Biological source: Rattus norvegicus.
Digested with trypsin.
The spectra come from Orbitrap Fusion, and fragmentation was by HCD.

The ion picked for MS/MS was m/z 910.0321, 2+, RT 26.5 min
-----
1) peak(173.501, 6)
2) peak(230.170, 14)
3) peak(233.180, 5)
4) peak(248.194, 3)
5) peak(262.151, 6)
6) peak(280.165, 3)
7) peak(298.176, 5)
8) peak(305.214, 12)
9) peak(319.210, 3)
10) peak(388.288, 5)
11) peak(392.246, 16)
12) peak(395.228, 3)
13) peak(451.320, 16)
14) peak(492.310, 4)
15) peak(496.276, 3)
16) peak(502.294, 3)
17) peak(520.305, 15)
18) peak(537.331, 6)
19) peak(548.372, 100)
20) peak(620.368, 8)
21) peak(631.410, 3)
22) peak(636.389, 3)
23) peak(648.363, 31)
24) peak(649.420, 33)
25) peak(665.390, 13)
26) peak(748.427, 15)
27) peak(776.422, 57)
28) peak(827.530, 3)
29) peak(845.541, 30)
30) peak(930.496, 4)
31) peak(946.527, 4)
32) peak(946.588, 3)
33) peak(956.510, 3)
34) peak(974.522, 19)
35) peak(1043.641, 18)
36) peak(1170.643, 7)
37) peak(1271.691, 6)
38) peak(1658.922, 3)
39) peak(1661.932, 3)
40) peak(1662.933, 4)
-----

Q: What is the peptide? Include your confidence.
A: (tmtpro)-SQQQPTPVTPK(tmtpro)
Assignment confidence: secure

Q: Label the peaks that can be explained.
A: 451.320 = y1; 548.372 = y2; 649.420 = y3; 845.541 = y5; 946.588 = y6; 1043.641 = y7; 392.246 = b1; 520.305 = b2; 648.363 = b3; 776.422 = b4; 974.522 = b6; 1170.643 = b8; 1271.691 = b9; 631.410 = y3-H2O; 827.530 = y5-H2O; 502.294 = b2-H2O; 956.510 = b6-H2O; 492.310 = a2; 620.368 = a3; 748.427 = a4; 946.527 = a6; 280.165 = int TPV-H2O; 298.176 = int TPV; 395.228 = int PTPV; 496.276 = int PTPVT; 305.214 = intact tag

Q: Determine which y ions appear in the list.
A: y1, y2, y3, y5, y6 and y7.

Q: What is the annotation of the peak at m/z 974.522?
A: That peak, m/z 974.522, is b6: the first 6 residues (SQQQPT), charge 1+.

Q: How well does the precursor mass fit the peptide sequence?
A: Taking 910.0321 as the calculated m/z, the error equals 0.0 ppm.